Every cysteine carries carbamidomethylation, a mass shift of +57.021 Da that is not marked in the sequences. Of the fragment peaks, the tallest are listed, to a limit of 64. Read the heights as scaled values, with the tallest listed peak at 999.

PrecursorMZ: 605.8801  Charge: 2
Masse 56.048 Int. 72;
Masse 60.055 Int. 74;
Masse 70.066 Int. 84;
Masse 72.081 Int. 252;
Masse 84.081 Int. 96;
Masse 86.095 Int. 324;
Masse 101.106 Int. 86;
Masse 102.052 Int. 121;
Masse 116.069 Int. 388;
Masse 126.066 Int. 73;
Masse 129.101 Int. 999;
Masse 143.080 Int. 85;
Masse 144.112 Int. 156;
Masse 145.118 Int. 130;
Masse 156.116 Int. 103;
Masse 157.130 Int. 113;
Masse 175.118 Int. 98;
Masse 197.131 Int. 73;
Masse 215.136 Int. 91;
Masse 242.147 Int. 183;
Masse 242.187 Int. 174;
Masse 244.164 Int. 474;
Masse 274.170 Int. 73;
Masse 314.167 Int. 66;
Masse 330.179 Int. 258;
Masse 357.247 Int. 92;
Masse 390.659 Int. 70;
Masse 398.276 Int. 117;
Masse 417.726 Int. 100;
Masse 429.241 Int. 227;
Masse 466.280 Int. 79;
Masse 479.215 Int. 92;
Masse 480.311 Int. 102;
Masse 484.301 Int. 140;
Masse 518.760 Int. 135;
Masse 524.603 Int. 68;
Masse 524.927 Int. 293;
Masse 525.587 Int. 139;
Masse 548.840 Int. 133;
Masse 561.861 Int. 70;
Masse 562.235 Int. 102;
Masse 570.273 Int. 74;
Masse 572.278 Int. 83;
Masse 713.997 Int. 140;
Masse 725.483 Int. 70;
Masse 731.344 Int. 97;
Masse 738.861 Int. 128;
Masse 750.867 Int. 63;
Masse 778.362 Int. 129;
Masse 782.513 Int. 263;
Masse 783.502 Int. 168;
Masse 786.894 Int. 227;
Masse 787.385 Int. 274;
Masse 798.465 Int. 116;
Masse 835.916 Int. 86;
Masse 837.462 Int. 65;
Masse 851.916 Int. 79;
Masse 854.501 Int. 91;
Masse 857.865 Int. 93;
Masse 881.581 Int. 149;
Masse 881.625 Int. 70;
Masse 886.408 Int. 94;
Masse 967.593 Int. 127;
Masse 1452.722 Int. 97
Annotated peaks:
* 116.069 = y1
* 244.164 = y2
* 357.247 = y3
* 725.483 = y7
* 782.513 = y8
* 881.581 = y9
* 330.179 = b3
* 429.241 = b4
* 854.501 = b9
* 967.593 = b10
* 484.301 = b10++
* 837.462 = b9-NH3
* 242.147 = int(GLA)
* 398.276 = int(KVGL)
* 70.066 = imm. P
* 72.081 = imm. V
* 84.081 = imm. K-NH3
* 86.095 = imm. L/I
* 101.106 = imm. K
Possible identities: {"(carb)-SAKVGLALALKP": 0.60, "SAK(carb)VGLALALKP": 0.25}
Observed mass: 1209.746 Da

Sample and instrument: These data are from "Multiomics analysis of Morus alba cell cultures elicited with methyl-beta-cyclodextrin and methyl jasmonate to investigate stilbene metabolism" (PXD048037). The specimen is from Morus alba. Proteins were digested with trypsin. Spectra from 6550 iFunnel Q-TOF LC/MS, fragmentation method CID.